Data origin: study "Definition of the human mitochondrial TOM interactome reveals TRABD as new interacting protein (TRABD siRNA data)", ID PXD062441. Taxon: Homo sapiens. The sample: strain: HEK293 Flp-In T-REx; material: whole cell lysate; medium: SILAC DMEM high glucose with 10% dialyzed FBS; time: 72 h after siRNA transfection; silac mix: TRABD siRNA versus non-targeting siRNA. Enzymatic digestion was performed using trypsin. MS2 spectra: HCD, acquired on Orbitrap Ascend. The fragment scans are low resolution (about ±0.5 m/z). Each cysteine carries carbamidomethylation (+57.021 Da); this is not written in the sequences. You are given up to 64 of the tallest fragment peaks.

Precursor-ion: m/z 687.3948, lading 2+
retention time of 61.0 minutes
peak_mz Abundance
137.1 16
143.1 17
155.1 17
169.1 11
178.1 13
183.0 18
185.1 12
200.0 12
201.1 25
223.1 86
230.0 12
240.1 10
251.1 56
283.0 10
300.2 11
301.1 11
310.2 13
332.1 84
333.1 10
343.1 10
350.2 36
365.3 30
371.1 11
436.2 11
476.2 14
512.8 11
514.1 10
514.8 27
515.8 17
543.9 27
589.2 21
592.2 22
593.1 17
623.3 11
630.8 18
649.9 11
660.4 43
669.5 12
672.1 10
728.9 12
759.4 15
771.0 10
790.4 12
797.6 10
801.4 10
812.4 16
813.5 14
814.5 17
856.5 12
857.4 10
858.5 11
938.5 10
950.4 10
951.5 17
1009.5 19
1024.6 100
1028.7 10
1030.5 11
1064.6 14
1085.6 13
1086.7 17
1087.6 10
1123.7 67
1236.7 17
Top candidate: HIVPACFLAPLK(+8), near certain
Modified residues: a heavy SILAC label on K12
Chemical formula: C59[13C]6H104N14[15N]2O14S
Theoretical neutral mass: 1372.7781 Da
Explained intensity: 48%
Organism: Homo sapiens
Measured neutral mass: 1372.775 Da
Order not fixed by the main ion series: P4-A5, C6-L8, P10-L11
Annotated peaks: y1-H2O = 137.1 | y1 = 155.1 | a2 = 223.1 | b2 = 251.1 | b3-H2O = 332.1 | b3 = 350.2 | y3 = 365.3 | y4 = 436.2 | y9^2 = 512.8 | b6-H2O = 660.4 | y7 = 856.5 | b8 = 938.5 | b9 = 1009.5 | y9 = 1024.6 | y10 = 1123.7 | y11 = 1236.7